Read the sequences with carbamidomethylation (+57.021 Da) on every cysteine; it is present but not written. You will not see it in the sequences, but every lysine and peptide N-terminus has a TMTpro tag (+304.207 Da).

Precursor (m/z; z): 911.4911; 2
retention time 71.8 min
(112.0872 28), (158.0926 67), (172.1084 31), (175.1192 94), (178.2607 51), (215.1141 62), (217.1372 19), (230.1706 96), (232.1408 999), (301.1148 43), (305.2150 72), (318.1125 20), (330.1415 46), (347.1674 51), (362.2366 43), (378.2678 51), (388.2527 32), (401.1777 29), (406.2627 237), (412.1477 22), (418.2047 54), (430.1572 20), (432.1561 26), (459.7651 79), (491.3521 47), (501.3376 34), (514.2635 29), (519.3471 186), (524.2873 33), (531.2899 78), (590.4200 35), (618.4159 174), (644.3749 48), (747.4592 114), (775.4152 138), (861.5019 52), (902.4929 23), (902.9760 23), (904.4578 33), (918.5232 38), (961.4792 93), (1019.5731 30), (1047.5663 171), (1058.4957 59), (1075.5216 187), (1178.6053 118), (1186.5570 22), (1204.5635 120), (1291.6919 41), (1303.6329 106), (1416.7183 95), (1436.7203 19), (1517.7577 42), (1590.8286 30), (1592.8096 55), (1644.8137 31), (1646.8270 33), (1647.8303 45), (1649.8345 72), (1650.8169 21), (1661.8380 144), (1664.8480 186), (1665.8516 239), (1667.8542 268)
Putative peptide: TLVENGEMILADGR
Probability correct: 99%
Next best: none close
Mods: only the fixed ones
Calculated mass: 1820.9627 Da
Explained intensity: 72%
Backbone bonds with an ion: 13 of 13
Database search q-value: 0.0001
Organism: Mus musculus
Precursor neutral mass: 1820.968 Da
Peak labels: 112.0872 (immonium R-NH3), 158.0926 (y1-NH3), 175.1192 (y1), 215.1141 (y2-NH3), 232.1408 (y2), 301.1148 (int. ENG), 305.2150 (whole tag), 318.1125 (int. GEM), 330.1415 (y3-NH3), 347.1674 (y3), 378.2678 (a1), 401.1777 (y4-NH3), 406.2627 (b1), 418.2047 (y4), 430.1572 (int. ENGE), 432.1561 (int. NGEM), 491.3521 (a2), 501.3376 (b2-H2O), 514.2635 (y5-NH3), 519.3471 (b2), 531.2899 (y5), 590.4200 (a3), 618.4159 (b3), 644.3749 (y6), 747.4592 (b4), 775.4152 (y7), 861.5019 (b5), 902.4929 (parent-H2O++), 902.9760 (parent-NH3++), 904.4578 (y8), 918.5232 (b6), 961.4792 (y9), 1019.5731 (a7), 1047.5663 (b7), 1058.4957 (y10-NH3), 1075.5216 (y10), 1178.6053 (b8), 1186.5570 (y11-H2O), 1204.5635 (y11), 1291.6919 (b9), 1303.6329 (y12), 1416.7183 (y13), 1590.8286 (b12)

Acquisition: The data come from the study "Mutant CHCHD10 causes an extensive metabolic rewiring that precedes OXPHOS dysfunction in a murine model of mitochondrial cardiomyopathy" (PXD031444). The sample comes from Mus musculus. Recorded for this sample: material: heart. The sample was digested using trypsin. Instrument and fragmentation method: Orbitrap Fusion Lumos, HCD.